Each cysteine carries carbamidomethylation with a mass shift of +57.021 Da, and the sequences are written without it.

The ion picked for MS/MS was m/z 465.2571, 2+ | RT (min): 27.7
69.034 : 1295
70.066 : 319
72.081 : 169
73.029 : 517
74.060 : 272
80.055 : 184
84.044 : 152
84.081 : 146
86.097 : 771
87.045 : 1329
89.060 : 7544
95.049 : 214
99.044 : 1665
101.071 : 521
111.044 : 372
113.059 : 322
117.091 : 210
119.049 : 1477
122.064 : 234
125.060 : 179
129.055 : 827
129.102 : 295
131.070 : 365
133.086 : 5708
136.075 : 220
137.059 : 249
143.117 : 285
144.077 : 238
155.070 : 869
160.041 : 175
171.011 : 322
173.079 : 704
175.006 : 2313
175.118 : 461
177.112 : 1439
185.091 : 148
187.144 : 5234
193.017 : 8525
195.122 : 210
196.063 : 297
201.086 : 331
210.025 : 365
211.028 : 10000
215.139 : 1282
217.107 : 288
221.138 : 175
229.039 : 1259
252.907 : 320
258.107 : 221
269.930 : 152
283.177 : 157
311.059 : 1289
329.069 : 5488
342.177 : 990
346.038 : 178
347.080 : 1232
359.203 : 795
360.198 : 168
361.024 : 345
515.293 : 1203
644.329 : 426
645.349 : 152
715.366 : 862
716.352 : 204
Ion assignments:
- Imm-P, 70.066
- Imm-V, 72.081
- a1, 74.060
- Imm-E-H2O, 84.044
- Imm-L/I, 86.097
- y1, 175.118
- a2, 187.144
- b2, 215.139
- y3-NH3, 342.177
- y3, 359.203
- y5, 515.293
- y6, 644.329
- y7, 715.366
Candidate sequences:
* TLAEGVPSR: near certain, 98%
PTMs: none | Elemental formula: C39H68N12O14 | Theoretical neutral mass: 928.4978 Da | Mass error: +2.0 ppm | Explained intensity: 17% | Bonds covered: 5 of 8 | Neutral mass: 928.500 Da

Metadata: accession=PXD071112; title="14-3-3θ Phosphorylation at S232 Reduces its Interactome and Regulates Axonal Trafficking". The biological source of the sample is Mus musculus. Experimental condition: material: cerebral cortex; genotype: 14-3-3θ S232D knock-in; sex: female; time: 3 months of age; extract: anti-14-3-3θ immunoprecipitation. The proteins were cleaved with trypsin. Instrument = LTQ Orbitrap Velos; fragmentation = HCD.